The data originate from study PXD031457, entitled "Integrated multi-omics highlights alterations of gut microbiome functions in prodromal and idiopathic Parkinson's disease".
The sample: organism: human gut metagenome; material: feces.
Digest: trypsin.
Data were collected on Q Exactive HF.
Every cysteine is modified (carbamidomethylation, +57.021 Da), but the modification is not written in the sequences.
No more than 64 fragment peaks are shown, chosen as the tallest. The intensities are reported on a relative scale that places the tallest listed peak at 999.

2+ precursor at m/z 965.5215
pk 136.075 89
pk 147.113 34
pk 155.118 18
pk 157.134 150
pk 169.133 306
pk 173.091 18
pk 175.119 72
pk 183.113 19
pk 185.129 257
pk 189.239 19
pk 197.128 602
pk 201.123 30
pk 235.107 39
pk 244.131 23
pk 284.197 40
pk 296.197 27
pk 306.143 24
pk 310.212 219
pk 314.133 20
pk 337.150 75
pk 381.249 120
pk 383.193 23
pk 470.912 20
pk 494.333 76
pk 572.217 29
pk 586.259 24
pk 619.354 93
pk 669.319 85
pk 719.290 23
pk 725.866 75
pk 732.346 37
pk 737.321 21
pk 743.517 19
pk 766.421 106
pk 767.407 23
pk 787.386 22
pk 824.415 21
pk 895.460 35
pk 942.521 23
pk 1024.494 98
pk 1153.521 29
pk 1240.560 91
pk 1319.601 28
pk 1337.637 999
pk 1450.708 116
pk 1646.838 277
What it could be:
  ALVPVLPSEEEFPYAIR (0.99)
Molecular formula: C91H140N20O26
Theoretical neutral mass: 1929.0248 Da
Precursor error: +1.9 ppm
Intensity explained: 87%
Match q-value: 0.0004
Measured neutral mass: 1929.028 Da
Order not fixed by the main ion series: A1-L2, S8-E9, P13-I16
Peak labels: 175.119 y1, 619.354 y5, 766.421 y6, 895.460 y7, 1024.494 y8, 1240.560 y10, 1337.637 y11, 669.319 y11(2+), 1450.708 y12, 725.866 y12(2+), 1646.838 y14, 185.129 b2, 284.197 b3, 381.249 b4, 1319.601 y11-18, 157.134 a2, 169.133 internal VP-28, 197.128 internal VP, 235.107 internal YA, 296.197 internal VPV, 310.212 internal LVP, 314.133 internal PSE, 572.217 internal PSEEE, 719.290 internal PSEEEF, 136.075 Y immonium